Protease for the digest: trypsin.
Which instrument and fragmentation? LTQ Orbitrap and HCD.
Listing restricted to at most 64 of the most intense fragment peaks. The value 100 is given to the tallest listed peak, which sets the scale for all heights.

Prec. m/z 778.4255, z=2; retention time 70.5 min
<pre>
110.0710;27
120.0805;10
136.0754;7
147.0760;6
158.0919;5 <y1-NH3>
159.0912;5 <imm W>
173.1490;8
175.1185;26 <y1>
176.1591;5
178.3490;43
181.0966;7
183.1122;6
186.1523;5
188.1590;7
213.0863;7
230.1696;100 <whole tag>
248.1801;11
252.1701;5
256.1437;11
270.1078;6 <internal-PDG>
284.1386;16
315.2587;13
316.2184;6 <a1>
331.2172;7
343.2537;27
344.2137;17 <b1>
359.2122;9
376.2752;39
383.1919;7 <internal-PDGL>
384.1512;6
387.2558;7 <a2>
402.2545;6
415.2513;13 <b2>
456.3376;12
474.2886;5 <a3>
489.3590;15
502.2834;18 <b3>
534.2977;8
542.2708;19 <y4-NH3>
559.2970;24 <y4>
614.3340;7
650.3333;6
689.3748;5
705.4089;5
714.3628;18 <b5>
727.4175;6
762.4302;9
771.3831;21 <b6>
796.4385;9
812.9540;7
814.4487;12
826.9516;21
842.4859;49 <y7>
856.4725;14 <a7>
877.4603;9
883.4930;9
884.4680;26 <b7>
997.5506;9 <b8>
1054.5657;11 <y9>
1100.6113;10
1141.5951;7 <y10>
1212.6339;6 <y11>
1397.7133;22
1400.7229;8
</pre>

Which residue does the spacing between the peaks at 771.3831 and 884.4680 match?
With a residue mass of 113.0841, leucine or isoleucine (L/I) matches the gap of 113.0849.

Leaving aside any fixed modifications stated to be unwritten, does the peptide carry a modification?
Yes, the peptide carries a TMT 6/10/11-plex tag on the N-terminus.

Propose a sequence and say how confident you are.
[TMT6plex]-NASPDGLIPWTR
Posterior probability: 99%

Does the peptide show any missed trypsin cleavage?
There are none.

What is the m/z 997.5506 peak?
The ion at m/z 997.5506 is b8, corresponding to the first 8 residues (NASPDGLI), charge 1+.

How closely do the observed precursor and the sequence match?
With a calculated m/z of 778.4251, the error comes to +0.5 ppm.

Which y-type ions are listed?
y1, y4, y7, y9, y10 and y11.